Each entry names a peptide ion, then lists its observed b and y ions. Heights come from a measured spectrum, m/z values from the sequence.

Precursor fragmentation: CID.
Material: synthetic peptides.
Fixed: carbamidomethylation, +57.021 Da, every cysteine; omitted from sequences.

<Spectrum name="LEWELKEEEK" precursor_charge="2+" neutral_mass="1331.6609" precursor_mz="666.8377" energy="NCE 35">
<peak_mz>243.134 276.155 388.213 400.221 405.198 429.213 452.735 529.264 534.241 545.774 558.256 593.785 610.296 662.336 671.340 775.420 799.435 904.462 928.477 1057.520 1090.542 1186.563 1219.584</peak_mz>
<intensity>69 111 23 2 38 67 2 4 173 999 90 6 145 3 24 294 22 212 62 214 318 76 14</intensity>
<label>"b2" "y2" "y6^2" "b6^2" "y3" "b3" "y7^2" "b8^2" "y4" "y8^2" "b4" "b9^2" "y9^2" "y5" "b5" "y6" "b6" "y7" "b7" "b8" "y8" "b9" "y9"</label>
</Spectrum>

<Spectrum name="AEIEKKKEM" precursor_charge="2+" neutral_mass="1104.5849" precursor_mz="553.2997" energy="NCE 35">
<peak_mz>150.058 201.087 268.149 279.101 286.158 314.171 332.197 350.205 407.196 414.253 443.214 453.260 478.774 535.291 571.309 663.386 699.404 792.428 827.499 905.512 956.541</peak_mz>
<intensity>1 380 21 14 5 439 6 6 73 52 20 12 999 356 3 5 10 32 74 6 891</intensity>
<label>"y1" "b2" "y4^2" "y2" "b5^2" "b3" "y5^2" "b6^2" "y3" "b7^2" "b4" "y7^2" "b8^2" "y4" "b5" "y5" "b6" "y6" "b7" "y7" "b8"</label>
</Spectrum>

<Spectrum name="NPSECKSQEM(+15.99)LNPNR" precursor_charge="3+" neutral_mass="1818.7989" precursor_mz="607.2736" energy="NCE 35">
<peak_mz>175.119 193.611 212.103 250.632 289.162 299.135 307.174 380.692 386.215 402.171 428.178 445.213 466.201 500.258 509.243 552.759 588.208 613.342 616.806 660.782 696.822 716.303 717.803 760.377 761.343 766.329 803.335 804.859 823.351 853.385 889.420 931.394 1017.478 1060.436 1104.510 1207.472 1232.605 1320.556 1392.636 1531.652</peak_mz>
<intensity>20 22 132 26 20 34 13 62 734 6 70 61 32 509 45 74 68 207 112 129 782 26 113 142 999 19 9 992 23 73 86 27 9 14 23 2 3 2 1 1</intensity>
<label>"y1" "y3^2" "b2" "y4^2" "y2" "b3" "y5^2" "y6^2" "y3" "b7^2" "b4" "y7^2" "b8^2" "y4" "y8^2" "y9^2" "b5" "y5" "y10^2" "b11^2" "y11^2" "b6" "b12^2" "y6" "y12^2" "b13^2" "b7" "y13^2" "b14^2" "y14^2" "y7" "b8" "y8" "b9" "y9" "b10" "y10" "b11" "y11" "b13"</label>
</Spectrum>

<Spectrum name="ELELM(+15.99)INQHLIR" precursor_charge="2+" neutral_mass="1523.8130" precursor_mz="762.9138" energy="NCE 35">
<peak_mz>243.134 288.203 372.177 401.287 447.269 485.261 520.787 538.346 577.329 619.316 632.296 641.850 666.405 675.858 698.392 745.380 780.448 859.423 893.532 987.482 1040.567 1124.541 1153.651 1237.625 1282.694 1350.709 1395.778</peak_mz>
<intensity>46 71 93 177 233 99 80 337 244 41 142 287 291 94 213 999 483 30 411 88 327 90 119 89 70 184 41</intensity>
<label>"b2" "y2" "b3" "y3" "y7^2" "b4" "y8^2" "y4" "y9^2" "b10^2" "b5" "y10^2" "y5" "b11^2" "y11^2" "b6" "y6" "b7" "y7" "b8" "y8" "b9" "y9" "b10" "y10" "b11" "y11"</label>
</Spectrum>

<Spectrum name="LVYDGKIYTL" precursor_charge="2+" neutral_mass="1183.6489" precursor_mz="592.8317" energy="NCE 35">
<peak_mz>213.160 233.150 319.200 338.687 376.223 395.229 396.213 405.224 476.761 486.755 491.250 509.297 527.284 536.290 548.271 637.392 676.366 694.413 789.451 809.440 952.514 972.504 1053.562 1071.572</peak_mz>
<intensity>231 95 1 2 56 1 37 4 6 216 89 15 303 26 29 10 33 121 71 162 157 999 129 17</intensity>
<label>"b2" "y2" "y5^2" "b6^2" "b3" "b7^2" "y3" "y7^2" "b8^2" "y8^2" "b4" "y4" "b9^2" "y9^2" "b5" "y5" "b6" "y6" "b7" "y7" "b8" "y8" "b9" "y9"</label>
</Spectrum>

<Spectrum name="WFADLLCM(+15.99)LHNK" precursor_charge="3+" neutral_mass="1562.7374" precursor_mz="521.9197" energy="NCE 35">
<peak_mz>147.113 256.153 261.156 329.671 334.155 398.215 405.192 409.686 466.228 511.299 520.219 522.770 580.284 615.802 633.303 652.302 658.334 689.336 709.323 746.387 818.365 906.418 931.449 1044.533 1053.453 1159.560 1166.537</peak_mz>
<intensity>1 3 49 12 75 14 18 157 358 26 1 14 105 999 9 20 22 434 51 7 26 1 2 1 1 3 1</intensity>
<label>"y1" "y4^2" "y2" "y5^2" "b2" "y3" "b3" "y6^2" "y7^2" "y4" "b4" "y8^2" "y9^2" "y10^2" "b5" "b10^2" "y5" "y11^2" "b11^2" "b6" "y6" "b7" "y7" "y8" "b8" "y9" "b9"</label>
</Spectrum>

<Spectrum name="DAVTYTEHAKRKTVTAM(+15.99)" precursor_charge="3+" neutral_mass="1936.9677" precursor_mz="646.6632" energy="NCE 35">
<peak_mz>187.071 237.090 286.140 333.678 338.138 387.187 411.729 437.206 459.204 475.776 494.722 511.295 538.254 550.251 558.770 579.824 636.820 651.298 666.349 694.869 751.392 776.401 780.341 800.926 822.450 851.450 886.968 917.400 950.545 988.437 1021.582 1116.532 1158.641 1272.633 1287.684 1388.731 1551.795</peak_mz>
<intensity>62 31 134 1 23 93 12 13 2 29 2 49 15 14 24 154 20 2 15 432 18 999 8 78 25 125 806 57 13 12 8 8 6 1 1 1 1</intensity>
<label>"b2" "y2" "b3" "y6^2" "y3" "b4" "y7^2" "y4" "b8^2" "y8^2" "b9^2" "y9^2" "y5" "b5" "b10^2" "y10^2" "b11^2" "b6" "y6" "y12^2" "b13^2" "y13^2" "b7" "b14^2" "y7" "b15^2" "b16^2" "b8" "y8" "b9" "y9" "b10" "y10" "b11" "y11" "y12" "y13"</label>
</Spectrum>

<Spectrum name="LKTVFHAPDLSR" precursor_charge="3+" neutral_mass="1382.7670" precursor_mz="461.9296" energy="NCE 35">
<peak_mz>175.119 242.186 262.151 294.161 295.189 329.680 343.234 363.719 375.235 398.209 399.237 442.302 447.763 471.743 490.262 505.277 521.277 561.819 571.801 587.315 589.371 605.335 635.849 658.352 726.430 795.411 797.467 894.520 942.479</peak_mz>
<intensity>20 117 156 162 2 54 28 54 40 38 218 8 21 57 40 24 88 19 999 277 36 11 55 55 20 9 23 1 13</intensity>
<label>"y1" "b2" "y2" "y5^2" "b5^2" "y6^2" "b3" "b6^2" "y3" "y7^2" "b7^2" "b4" "b8^2" "y8^2" "y4" "b9^2" "y9^2" "b10^2" "y10^2" "y5" "b5" "b11^2" "y11^2" "y6" "b6" "y7" "b7" "b8" "y8"</label>
</Spectrum>